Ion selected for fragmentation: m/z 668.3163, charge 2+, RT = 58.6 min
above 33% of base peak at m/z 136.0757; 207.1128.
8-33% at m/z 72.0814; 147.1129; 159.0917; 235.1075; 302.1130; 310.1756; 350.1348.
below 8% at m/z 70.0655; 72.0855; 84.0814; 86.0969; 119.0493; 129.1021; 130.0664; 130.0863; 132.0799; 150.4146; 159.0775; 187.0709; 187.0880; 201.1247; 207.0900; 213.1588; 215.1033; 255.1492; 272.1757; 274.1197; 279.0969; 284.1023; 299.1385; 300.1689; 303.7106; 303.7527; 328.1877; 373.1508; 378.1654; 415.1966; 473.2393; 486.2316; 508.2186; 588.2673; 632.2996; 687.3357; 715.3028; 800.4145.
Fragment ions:
imm V: 72.0814
imm K-NH3: 84.0814
imm L/I: 86.0969
y1-H2O: 129.1021
y1-NH3: 130.0863
imm Y: 136.0757
y1: 147.1129
internal AD-CO: 159.0775
imm W: 159.0917
internal AD: 187.0709
a2: 207.1128
internal LV: 213.1588
internal VD: 215.1033
b2: 235.1075
internal WL-CO: 272.1757
internal DW-CO: 274.1197
internal DY: 279.0969
internal WL: 300.1689
internal DW: 302.1130
y2: 310.1756
internal LVD: 328.1877
b3: 350.1348
internal ADW: 373.1508
internal VDY: 378.1654
internal DWL: 415.1966
y3: 473.2393
internal ADWL: 486.2316
y4: 588.2673
y5: 687.3357
y6: 800.4145
Best hit: YADWLVDYYK (99%)
Formula: C66H86N12O18
Backbone bonds with an ion: 8 of 9
From protein: Methionine--tRNA ligase (metG, A0A3F3HG39)
Residues: 178-187
Species: Fructobacillus tropaeoli
Order not fixed by the main ion series: Y1-A2

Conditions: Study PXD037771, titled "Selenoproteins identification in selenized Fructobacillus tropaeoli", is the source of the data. Sample organism: Fructobacillus tropaeoli. Recorded for this sample: strain: CRL 2034; material: cell-free extract; medium: MRSf; time: 24 h growth; extract: size-exclusion chromatography selenium peak fraction, trypsin digest. The peptides result from digestion with trypsin. Peptides were fragmented with HCD and the spectra were recorded on Q Exactive HF.